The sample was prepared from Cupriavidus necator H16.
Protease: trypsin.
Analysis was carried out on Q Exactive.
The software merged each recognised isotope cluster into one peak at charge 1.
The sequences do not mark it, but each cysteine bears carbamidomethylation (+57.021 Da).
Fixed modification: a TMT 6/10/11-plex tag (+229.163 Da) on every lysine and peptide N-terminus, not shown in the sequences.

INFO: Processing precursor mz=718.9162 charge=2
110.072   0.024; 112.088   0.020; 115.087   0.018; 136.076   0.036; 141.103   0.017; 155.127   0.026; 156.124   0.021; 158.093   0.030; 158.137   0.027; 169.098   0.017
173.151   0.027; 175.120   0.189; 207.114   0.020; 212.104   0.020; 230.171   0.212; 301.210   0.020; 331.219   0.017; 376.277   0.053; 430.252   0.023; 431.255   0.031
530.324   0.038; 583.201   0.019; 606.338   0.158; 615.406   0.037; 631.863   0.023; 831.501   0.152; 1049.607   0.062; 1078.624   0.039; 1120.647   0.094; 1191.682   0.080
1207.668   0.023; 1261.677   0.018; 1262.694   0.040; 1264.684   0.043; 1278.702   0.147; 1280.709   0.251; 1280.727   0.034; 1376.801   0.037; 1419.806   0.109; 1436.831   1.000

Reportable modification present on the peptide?
No, none.

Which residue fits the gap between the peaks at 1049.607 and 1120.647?
They sit 71.040 apart, and that matches alanine (A) (residue mass 71.037).

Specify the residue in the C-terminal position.
R, that is, arginine.

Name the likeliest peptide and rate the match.
EKDFAAAAR
Match probability: 99%

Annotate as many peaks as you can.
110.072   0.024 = ?; 112.088   0.020 = imm(R-NH3); 115.087   0.018 = ?; 136.076   0.036 = ?; 141.103   0.017 = ?; 155.127   0.026 = ?; 156.124   0.021 = ?; 158.093   0.030 = y1-NH3; 158.137   0.027 = ?; 169.098   0.017 = ?
173.151   0.027 = ?; 175.120   0.189 = y1; 207.114   0.020 = ?; 212.104   0.020 = ?; 230.171   0.212 = cleaved tag; 301.210   0.020 = ?; 331.219   0.017 = a1; 376.277   0.053 = ?; 430.252   0.023 = ?; 431.255   0.031 = ?
530.324   0.038 = ?; 583.201   0.019 = ?; 606.338   0.158 = y6; 615.406   0.037 = ?; 631.863   0.023 = b8 2+; 831.501   0.152 = b3; 1049.607   0.062 = b5; 1078.624   0.039 = y8; 1120.647   0.094 = b6; 1191.682   0.080 = b7
1207.668   0.023 = ?; 1261.677   0.018 = ?; 1262.694   0.040 = ?; 1264.684   0.043 = ?; 1278.702   0.147 = ?; 1280.709   0.251 = ?; 1280.727   0.034 = ?; 1376.801   0.037 = ?; 1419.806   0.109 = ?; 1436.831   1.000 = parent

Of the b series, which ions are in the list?
b3, b5, b6, b7 and b8.

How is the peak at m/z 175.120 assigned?
For m/z 175.120, the assignment is y1: the last residue (R), charge 1+.

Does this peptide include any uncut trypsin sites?
1; cleavage was missed after K2.

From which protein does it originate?
Orotidine 5'-phosphate decarboxylase (pyrF, Q0K6Y9), residues 248 to 256.